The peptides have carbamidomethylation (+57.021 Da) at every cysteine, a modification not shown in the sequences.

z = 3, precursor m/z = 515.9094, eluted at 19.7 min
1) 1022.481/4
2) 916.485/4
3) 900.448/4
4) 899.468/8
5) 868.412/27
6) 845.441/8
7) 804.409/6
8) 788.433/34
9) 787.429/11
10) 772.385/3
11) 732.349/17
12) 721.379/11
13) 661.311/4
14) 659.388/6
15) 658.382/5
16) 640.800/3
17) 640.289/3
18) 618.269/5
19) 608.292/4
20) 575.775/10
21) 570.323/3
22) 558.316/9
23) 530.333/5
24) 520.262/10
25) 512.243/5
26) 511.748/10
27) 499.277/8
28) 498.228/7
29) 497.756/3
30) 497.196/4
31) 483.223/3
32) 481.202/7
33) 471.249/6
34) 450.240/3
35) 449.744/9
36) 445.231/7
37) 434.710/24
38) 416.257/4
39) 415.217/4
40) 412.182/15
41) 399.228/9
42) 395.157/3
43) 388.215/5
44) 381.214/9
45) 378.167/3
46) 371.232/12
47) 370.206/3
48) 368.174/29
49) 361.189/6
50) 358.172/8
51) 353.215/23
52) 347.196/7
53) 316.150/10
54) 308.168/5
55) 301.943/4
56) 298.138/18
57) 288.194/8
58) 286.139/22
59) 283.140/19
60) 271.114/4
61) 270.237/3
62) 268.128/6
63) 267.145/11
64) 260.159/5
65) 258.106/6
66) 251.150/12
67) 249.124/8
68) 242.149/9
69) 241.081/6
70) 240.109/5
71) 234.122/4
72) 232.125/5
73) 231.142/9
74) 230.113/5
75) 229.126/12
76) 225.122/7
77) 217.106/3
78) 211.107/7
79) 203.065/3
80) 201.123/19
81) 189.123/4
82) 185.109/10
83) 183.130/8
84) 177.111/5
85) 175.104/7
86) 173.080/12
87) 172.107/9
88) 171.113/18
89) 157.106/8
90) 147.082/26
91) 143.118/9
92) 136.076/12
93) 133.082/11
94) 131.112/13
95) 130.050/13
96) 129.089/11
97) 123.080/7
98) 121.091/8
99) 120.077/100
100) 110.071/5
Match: LHGHLYM[Oxidation]PGQEFT - high, 99%
Formula: C70H100N18O20S; Calculated monoisotopic mass: 1544.7082 Da; Explained intensity: 17%; Backbone bonds with an ion: 9 of 12; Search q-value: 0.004; Taxon: Mus musculus; Measured neutral mass: 1544.706 Da
Interpreted peaks: 251.150 b2 +LH; 308.168 b3 +G; 445.231 b4 +H; 558.316 b5 +L; 721.379 b6 +Y; 361.189 b6++; 868.412 b7 +M[Oxidation]; 434.710 b7++; 1022.481 b9 +PG; 511.748 b9++; 575.775 b10++ +Q; 640.289 b11++ +E; 249.124 y2-H2O; 378.167 y3-H2O; 804.409 b7-CH4SO; 110.071 immonium H; 136.076 immonium Y

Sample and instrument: The sample was obtained from Mus musculus. Experimental condition: strain: C57BL/6N; material: colonic mucus, MUC2 gel band; genotype: wild type. Proteins were subjected to digestion with trypsin. Tandem mass spectra were obtained on Q Exactive HF.